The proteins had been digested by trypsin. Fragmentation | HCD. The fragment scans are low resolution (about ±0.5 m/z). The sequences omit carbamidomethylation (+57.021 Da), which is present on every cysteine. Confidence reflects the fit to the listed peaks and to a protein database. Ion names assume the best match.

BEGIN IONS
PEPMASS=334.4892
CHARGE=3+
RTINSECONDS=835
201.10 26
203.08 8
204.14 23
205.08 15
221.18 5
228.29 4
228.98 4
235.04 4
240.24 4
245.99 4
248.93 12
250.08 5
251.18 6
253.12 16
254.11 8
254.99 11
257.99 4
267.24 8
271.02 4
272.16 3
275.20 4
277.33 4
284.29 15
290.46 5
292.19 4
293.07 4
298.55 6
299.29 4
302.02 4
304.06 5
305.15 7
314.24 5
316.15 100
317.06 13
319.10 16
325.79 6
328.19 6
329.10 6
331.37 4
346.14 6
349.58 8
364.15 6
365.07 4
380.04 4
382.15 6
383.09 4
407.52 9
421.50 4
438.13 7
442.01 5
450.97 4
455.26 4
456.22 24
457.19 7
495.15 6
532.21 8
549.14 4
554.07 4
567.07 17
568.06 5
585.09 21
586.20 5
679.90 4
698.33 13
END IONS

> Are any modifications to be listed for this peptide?
No, none to report.

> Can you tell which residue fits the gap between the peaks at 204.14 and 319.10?
The interval measures 114.96 and matches aspartate (D), residue mass 115.03.

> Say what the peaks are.
y2 204.14
y5-18(2+) 284.29
b3 304.06
y3 319.10
y6(2+) 349.58
y7(2+) 407.52
y4 456.22
y4 13C 457.19
y6 698.33

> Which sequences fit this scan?
TSDIEHDGK
Certainty: 99%

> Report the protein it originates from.
Aminodeoxychorismate/anthranilate synthase component 2 (pabA, P28819), residues 104 to 112.

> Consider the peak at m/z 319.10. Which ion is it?
For m/z 319.10, the assignment is y3: the last 3 residues (DGK), charge 1+.